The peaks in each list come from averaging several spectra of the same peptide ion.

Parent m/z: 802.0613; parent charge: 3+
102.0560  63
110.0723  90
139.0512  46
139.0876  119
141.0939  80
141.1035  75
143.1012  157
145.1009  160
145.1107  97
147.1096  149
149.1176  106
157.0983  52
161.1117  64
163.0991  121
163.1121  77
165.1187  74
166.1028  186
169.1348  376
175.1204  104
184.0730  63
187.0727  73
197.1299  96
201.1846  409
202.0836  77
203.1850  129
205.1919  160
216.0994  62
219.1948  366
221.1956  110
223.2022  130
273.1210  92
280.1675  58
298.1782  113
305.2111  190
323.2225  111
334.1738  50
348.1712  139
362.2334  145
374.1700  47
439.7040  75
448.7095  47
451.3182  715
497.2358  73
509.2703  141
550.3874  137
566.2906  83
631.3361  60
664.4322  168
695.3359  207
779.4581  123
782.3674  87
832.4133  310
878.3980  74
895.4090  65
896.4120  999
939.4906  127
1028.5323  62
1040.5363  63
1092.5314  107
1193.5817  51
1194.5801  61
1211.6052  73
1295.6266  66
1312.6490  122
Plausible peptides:
#1 [+304.2054]-GM[+15.9949]GESNPVTGNTC[+57.0215]DNVK[+304.2054], probability 0.99
PTMs: an iTRAQ 8-plex tag on the N-terminus, oxidation on M2, carbamidomethylation on C13 and an iTRAQ 8-plex tag on K17
Share of listed intensity explained: 51%
Protein match: Outer membrane protein A (ompA, P0A910)
Species: Escherichia coli
Peaks accounted for:
mz,ion
896.4120,b6
451.3182,y1
832.4133,b6-CH4SO
695.3359,b4
305.2111,whole tag
664.4322,y3
362.2334,b1
509.2703,b2
550.3874,y2
939.4906,y5
779.4581,y4
1312.6490,y9
298.1782,internal PVT
1092.5314,b8
273.1210,internal TGN
782.3674,b5
566.2906,b3
878.3980,b6-H2O
1211.6052,y8
1295.6266,y9-NH3
102.0560,immonium E
1040.5363,y6
1028.5323,b8-CH4SO
1194.5801,y8-NH3
631.3361,b4-CH4SO
280.1675,internal PVT-H2O
1193.5817,b9
374.1700,internal TGNT

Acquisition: The sample was sourced from Escherichia coli. Frag. method: HCD.